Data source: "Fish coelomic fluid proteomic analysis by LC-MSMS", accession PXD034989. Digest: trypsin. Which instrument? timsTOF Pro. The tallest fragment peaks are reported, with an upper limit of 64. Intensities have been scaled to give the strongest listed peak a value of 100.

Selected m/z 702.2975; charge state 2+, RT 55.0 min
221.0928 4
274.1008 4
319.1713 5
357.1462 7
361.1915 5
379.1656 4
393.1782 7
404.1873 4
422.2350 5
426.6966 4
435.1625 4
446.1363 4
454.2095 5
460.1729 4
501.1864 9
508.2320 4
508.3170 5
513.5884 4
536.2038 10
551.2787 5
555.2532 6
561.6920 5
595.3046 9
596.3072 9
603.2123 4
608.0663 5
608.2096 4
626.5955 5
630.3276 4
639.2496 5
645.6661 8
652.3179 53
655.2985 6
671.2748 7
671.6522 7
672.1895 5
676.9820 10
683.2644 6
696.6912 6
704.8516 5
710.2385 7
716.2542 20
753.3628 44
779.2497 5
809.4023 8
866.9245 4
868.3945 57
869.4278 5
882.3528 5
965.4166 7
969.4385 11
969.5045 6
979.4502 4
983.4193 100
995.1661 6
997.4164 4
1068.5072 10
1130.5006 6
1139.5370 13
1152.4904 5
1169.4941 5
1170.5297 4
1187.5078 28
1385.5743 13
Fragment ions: y2 361.1915, y4 595.3046, y5 652.3179, y6 753.3628, y7 868.3945, y8 983.4193, y9 1130.5006, y10 1187.5078, b3 274.1008, b5 536.2038, y8-H2O 965.4166, y10-H2O 1169.4941, int. TGAY 393.1782
Putative IDs:
* TDGFDDTGAYWR (99%)
PTMs: none | Molecular formula: C62H82N16O22 | Error: +1.1 ppm | Bond coverage: 8 of 11 | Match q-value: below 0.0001 | Measured neutral mass: 1402.580 Da | Residues whose order the peaks leave open: T1-D2, A9-Y10, W11-R12